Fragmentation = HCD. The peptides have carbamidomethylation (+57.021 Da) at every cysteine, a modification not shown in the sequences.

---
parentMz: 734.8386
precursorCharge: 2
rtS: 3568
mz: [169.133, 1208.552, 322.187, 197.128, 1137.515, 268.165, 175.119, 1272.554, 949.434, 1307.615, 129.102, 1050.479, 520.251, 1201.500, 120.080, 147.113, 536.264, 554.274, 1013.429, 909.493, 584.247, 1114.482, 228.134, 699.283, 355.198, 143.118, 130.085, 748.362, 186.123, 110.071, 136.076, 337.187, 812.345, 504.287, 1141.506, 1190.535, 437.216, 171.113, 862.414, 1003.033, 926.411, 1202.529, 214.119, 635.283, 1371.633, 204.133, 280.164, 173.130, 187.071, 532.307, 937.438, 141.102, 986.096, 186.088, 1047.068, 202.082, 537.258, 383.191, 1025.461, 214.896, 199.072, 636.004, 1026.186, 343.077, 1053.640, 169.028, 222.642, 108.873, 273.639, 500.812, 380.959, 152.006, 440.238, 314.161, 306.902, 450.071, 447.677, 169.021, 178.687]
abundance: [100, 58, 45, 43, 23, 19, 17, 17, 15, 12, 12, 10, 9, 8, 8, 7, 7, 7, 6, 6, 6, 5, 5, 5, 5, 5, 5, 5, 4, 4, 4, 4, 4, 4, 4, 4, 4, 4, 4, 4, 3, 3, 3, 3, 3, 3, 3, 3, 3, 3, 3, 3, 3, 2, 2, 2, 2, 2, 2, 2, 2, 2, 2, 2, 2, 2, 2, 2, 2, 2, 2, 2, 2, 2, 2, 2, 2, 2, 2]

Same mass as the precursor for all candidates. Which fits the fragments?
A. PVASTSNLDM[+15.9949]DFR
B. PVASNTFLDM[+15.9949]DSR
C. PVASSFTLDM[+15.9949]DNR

Option A.

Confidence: confident
What each peak is: {"169.133": "a2", "1208.552": "y11-CH4SO", "322.187": "y2", "197.128": "b2", "1137.515": "y10-CH4SO", "268.165": "b3", "175.119": "y1", "1272.554": "y11", "949.434": "y8-CH4SO", "1307.615": "y12-CH4SO", "1050.479": "y9-CH4SO", "520.251": "y4-CH4SO", "1201.500": "y10", "120.080": "imm F", "1013.429": "y8", "584.247": "y4", "1114.482": "y9", "228.134": "internal NL", "699.283": "y5", "355.198": "b4", "143.118": "internal VA-CO", "748.362": "y6-CH4SO", "337.187": "b4-H2O", "812.345": "y6", "437.216": "y3", "171.113": "internal VA", "926.411": "y7", "1371.633": "y12", "202.082": "internal SN"}